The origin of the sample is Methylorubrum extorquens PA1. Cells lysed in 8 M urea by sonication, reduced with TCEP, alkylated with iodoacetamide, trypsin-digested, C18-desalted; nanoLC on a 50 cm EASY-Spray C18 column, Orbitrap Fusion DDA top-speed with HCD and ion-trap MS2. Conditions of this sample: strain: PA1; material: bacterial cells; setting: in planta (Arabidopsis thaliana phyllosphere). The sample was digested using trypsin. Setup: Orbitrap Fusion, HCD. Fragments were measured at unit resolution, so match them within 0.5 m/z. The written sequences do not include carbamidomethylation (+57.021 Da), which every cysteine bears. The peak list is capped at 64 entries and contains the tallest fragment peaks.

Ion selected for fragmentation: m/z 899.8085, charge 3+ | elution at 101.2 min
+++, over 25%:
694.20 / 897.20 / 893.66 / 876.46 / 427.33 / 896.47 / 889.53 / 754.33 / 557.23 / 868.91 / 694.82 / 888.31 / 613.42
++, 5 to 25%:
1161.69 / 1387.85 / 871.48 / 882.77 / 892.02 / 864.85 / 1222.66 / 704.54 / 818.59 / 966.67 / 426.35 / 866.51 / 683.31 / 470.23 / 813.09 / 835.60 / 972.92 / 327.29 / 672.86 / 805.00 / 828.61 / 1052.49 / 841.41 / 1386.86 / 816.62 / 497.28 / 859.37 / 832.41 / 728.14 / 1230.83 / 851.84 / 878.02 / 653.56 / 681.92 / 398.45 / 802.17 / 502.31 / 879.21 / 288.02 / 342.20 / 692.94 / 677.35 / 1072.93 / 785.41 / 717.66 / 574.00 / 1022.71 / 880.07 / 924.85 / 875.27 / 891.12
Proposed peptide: PLETGNAAPLFSLPGAGGETISLESLR - high
Elemental formula: C119H193N31O40; Error: +0.6 ppm; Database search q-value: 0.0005; Neutral mass: 2696.404 Da
Fragment ions: [(683.31, "b7"), (694.20, "y14(2+)"), (704.54, "y6"), (754.33, "b8"), (893.66, "precursor-H2O(3+)"), (972.92, "y19(2+)"), (1161.69, "y11"), (1386.86, "y14")]